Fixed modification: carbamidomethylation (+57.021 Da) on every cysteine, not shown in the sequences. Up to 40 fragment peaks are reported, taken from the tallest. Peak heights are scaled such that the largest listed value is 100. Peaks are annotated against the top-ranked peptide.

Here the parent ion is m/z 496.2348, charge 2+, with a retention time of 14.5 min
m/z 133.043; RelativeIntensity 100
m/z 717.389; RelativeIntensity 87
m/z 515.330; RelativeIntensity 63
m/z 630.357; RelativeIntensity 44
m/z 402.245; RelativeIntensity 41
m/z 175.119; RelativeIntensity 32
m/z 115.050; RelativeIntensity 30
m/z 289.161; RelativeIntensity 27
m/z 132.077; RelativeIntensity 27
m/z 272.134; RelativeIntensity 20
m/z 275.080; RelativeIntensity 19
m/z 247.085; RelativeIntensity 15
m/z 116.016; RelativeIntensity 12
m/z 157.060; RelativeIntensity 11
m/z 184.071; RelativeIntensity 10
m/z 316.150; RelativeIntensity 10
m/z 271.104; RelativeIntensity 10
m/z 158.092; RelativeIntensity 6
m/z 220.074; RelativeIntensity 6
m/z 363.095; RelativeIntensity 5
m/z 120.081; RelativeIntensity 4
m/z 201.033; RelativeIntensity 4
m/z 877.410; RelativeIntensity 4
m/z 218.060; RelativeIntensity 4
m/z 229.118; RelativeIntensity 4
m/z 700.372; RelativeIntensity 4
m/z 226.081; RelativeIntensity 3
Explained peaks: y1 +R (175.119), y2 +N (289.161), y3 +L (402.245), y4 +L (515.330), y5 +D (630.357), y6 +S (717.389), b2 +GG (115.050), b3 +C (275.080), y1-NH3 (158.092), y2-NH3 (272.134), a3 (247.085), internal-GC (218.060), internal-DL (229.118), internal-SDL (316.150), internal-CSD (363.095), imm. C(cam) (133.043)
Match: GGCSDLLNR
Confidence: 99%
Calculated mass: 990.4553 Da
Precursor mass error: -0.2 ppm
Share of listed intensity explained: 84%
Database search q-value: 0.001
Protein match: NACHT, LRR and PYD domains-containing protein 3 (Nlrp3, Q8R4B8)
Position in protein: 546-554
Species: Mus musculus
Specificity: one end was not made by the enzyme

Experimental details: The material is from Mus musculus. The digesting enzyme was trypsin. The mass spectrometer used was Q Exactive HF, with HCD as the fragmentation method.